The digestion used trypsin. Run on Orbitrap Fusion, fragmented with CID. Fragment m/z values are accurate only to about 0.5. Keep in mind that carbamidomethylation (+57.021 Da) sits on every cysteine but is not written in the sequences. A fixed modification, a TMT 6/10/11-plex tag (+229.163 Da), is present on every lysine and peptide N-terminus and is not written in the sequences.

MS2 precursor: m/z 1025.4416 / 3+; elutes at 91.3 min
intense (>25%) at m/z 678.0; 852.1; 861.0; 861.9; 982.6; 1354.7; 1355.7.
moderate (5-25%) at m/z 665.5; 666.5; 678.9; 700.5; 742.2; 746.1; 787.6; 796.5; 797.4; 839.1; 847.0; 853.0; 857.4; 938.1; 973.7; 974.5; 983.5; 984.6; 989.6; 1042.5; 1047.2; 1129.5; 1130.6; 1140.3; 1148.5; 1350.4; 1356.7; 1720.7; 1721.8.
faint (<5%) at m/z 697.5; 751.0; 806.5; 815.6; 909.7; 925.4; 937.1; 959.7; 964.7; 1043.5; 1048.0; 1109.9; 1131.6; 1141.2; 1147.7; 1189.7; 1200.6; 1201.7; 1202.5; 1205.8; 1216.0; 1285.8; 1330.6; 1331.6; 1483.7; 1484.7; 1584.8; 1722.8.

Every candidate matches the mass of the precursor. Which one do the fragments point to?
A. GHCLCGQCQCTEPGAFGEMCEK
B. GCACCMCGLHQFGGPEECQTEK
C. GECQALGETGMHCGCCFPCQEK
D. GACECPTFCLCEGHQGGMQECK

A.

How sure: confident
Peak annotations: y3 +CEK at 665.5, y4 +M at 796.5, y5 +E at 925.4, y6 +G at 982.6, y7 +F at 1129.5, y8 +A at 1200.6, y10 +PG at 1354.7, y10^2 at 678.0, y11 +E at 1483.7, y12 +T at 1584.8, y14^2 +QC at 937.1, y18^2 at 1189.7, b4 at 697.5, b5 +C at 857.4, b7 +GQ at 1042.5, b8 +C at 1202.5, b9 +Q at 1330.6, b10^2 +C at 746.1, b12 +TE at 1720.7, b12^2 at 861.0, b13^2 +P at 909.7, b14^2 +G at 938.1, b15^2 +A at 973.7, b16^2 +F at 1047.2, b18^2 +GE at 1140.3, b19^2 +M at 1205.8, b20^2 +C at 1285.8, b11-H2O^2 at 787.6, b12-H2O^2 at 852.1, y3+i at 666.5, y4+i at 797.4, y6+i at 983.5, b7+i at 1043.5, y7+i at 1130.6, y8+i at 1201.7, y10+i at 1355.7, y11+i at 1484.7, b12+i at 1721.8